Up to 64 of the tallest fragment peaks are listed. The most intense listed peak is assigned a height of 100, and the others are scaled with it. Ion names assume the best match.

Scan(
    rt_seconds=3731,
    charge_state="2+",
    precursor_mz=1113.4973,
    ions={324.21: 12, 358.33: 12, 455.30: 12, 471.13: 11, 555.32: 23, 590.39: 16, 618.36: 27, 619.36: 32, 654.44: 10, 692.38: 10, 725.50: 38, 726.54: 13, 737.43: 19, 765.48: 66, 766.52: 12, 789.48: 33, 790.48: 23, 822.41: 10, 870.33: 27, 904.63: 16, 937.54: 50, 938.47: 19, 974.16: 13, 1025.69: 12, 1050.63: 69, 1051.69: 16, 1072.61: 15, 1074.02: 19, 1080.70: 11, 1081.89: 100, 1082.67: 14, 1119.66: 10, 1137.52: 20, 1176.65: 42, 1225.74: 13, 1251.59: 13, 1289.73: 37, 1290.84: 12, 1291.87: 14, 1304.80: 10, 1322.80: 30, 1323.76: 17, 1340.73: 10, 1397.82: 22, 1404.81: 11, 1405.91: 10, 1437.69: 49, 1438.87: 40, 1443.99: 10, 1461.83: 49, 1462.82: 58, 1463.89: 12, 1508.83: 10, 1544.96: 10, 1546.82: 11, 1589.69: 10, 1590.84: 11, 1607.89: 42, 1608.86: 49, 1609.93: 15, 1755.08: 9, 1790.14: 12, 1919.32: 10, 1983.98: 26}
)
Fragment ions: [(358.33, "y3 +NPK"), (619.36, "y5 +M[+15.9949]N"), (789.48, "y7 +AV"), (904.63, "y8 +D"), (1176.65, "y11 +SNA"), (1289.73, "y12 +L"), (1404.81, "y13 +D"), (1461.83, "y14 +G"), (1608.86, "y15 +F"), (618.36, "b4"), (765.48, "b5 +F"), (822.41, "b6 +G"), (937.54, "b7 +D"), (1050.63, "b8 +L"), (1137.52, "b9 +S"), (1251.59, "b10 +N"), (1322.80, "b11 +A"), (1437.69, "b12 +D"), (1508.83, "b13 +A"), (1607.89, "b14 +V"), (455.30, "y4-NH3"), (1072.61, "y10-NH3"), (1119.66, "b9-H2O"), (324.21, "a2"), (590.39, "a4"), (737.43, "a5"), (1590.84, "b14-NH3 or y15-H2O"), (766.52, "b5+i"), (938.47, "b7+i"), (1051.69, "b8+i"), (1290.84, "y12+i"), (1323.76, "b11+i"), (1405.91, "y13+i"), (1438.87, "b12+i"), (1609.93, "y15+i")]
Top candidate: [+57.0215]-FFEHFGDLSNADAVM[+15.9949]NNPK
Posterior probability: 0.50
Alternatives: FFEH[+57.0215]FGDLSNADAVM[+15.9949]NNPK (confidence 0.20); FFE[+57.0215]HFGDLSNADAVM[+15.9949]NNPK (confidence 0.05); none of these (confidence 0.25)
Same sequence; the site is what is uncertain.
Observed mass: 2224.980 Da

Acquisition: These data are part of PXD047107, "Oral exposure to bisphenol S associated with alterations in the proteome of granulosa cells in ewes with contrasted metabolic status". This sample is of Ovis aries origin. Experimental condition: strain: Ile-de-France; material: granulosa cells from preovulatory follicles; fraction: gel band 4. The protease used was trypsin. MS/MS acquired on LTQ Orbitrap Velos. Expect fragment mass errors of up to 0.5 m/z.